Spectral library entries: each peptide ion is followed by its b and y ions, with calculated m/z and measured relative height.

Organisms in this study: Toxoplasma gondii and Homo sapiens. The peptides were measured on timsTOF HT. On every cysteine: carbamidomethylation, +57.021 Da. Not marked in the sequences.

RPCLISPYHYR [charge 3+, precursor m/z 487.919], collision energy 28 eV
319.6559	97	y4^2
364.1996	40	b6^2
368.1823	68	y5^2
414.1918	100	b3
468.2403	39	y7^2
475.2412	48	y3
494.2577	42	b8^2
527.2759	32	b4
638.3045	31	y4
640.3599	38	b5
727.3920	33	b6
735.3573	61	y5
822.3893	55	y6
824.4447	43	b7
987.5081	49	b8

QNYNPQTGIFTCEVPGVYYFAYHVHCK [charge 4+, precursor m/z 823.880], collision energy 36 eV
406.1721	58	b3
520.2150	55	b4
820.8876	100	y13^2
870.4218	68	y14^2
934.9431	53	y15^2
1014.9584	52	y16^2
1061.4985	43	y8
1065.4822	80	y17^2
1139.0165	80	y18^2
1163.5480	67	b10

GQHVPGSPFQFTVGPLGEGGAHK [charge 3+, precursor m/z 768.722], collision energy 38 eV
332.1641	71	b7^2
355.2088	100	y3
461.7407	91	y10^2
511.2749	71	y11^2
591.7881	56	b11^2
598.2944	62	y6
642.3120	71	b12^2
655.3158	75	y7
720.3569	60	b14^2
768.3999	67	y8
865.4526	98	y9
907.4421	64	b9
922.4741	76	y10
941.9760	67	y19^2
1021.5425	78	y11
1035.5006	82	b10
1122.5902	47	y12

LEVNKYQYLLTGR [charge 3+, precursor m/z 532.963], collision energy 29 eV
333.1881	100	y3
446.2722	76	y4
559.3562	59	y5
571.3218	57	y9^2
628.3433	85	y10^2
677.8775	96	y11^2
683.3743	87	b11^2
742.3988	52	y12^2
875.4622	76	b7
1013.5414	57	y8
1141.6365	85	y9

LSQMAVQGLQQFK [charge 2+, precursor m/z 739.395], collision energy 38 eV
422.2398	74	y3
460.2224	34	b4
550.2984	66	y4
630.3279	100	b6
720.4039	47	y6
848.4625	84	y7
947.5309	40	y8
1018.5680	51	y9

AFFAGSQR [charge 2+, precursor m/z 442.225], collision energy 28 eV
219.1128	16	b2
303.1775	13	y2
366.1812	17	b3
390.2096	17	y3
447.2310	24	y4
518.2681	100	y5
665.3365	73	y6
812.4050	14	y7

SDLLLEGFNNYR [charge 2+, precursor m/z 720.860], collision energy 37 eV
316.1503	100	b3
429.2344	35	b4
542.3184	41	b5
566.2681	64	y4
671.3610	50	b6
713.3365	64	y5
770.3580	76	y6
899.4006	60	y7
1012.4847	49	y8
1125.5687	51	y9